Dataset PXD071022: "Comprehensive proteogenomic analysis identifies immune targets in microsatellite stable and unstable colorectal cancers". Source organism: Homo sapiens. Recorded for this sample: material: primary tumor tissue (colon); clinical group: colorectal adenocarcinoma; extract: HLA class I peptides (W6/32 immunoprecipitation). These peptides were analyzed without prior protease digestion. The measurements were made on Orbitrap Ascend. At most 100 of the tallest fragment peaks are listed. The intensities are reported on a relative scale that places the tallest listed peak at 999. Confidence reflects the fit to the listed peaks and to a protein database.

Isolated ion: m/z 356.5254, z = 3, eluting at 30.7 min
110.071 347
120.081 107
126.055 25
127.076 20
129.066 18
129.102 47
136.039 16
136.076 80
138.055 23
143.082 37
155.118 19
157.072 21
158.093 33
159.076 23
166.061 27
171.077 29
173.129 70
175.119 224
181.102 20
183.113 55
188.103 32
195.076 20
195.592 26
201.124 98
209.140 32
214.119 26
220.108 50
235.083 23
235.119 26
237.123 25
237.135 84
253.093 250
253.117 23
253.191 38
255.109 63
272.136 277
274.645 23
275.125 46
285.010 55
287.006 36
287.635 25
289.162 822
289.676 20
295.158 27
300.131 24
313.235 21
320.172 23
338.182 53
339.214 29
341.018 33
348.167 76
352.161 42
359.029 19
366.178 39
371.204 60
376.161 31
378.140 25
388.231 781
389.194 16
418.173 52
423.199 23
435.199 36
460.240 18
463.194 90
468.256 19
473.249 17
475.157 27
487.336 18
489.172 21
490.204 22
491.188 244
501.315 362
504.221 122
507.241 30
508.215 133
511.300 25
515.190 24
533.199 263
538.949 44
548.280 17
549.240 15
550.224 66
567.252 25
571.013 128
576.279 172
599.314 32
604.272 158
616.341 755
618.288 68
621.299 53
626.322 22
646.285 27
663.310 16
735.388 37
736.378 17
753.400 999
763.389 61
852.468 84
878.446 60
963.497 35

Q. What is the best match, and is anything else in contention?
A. NTVHDIVNR, confident, 99%

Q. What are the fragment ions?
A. 110.071 imm(H), 158.093 y1-NH3, 173.129 internal TV-CO, 175.119 y1, 183.113 internal TV-H2O, 188.103 a2, 201.124 internal TV, 209.140 internal VH-CO, 214.119 internal VN, 237.135 internal VH, 253.093 internal HD, 272.136 y2-NH3, 275.125 b5-H2O^2, 289.162 y2, 320.172 internal TVH-H2O, 338.182 internal TVH, 352.161 internal VHD, 366.178 internal HDI, 371.204 y3-NH3, 388.231 y3, 435.199 b4-NH3, 468.256 y8-H2O^2, 501.315 y4, 549.240 b5-H2O, 550.224 b5-NH3, 567.252 b5, 599.314 y5-NH3, 616.341 y5, 663.310 b6-NH3, 735.388 y6-H2O, 736.378 y6-NH3, 753.400 y6, 852.468 y7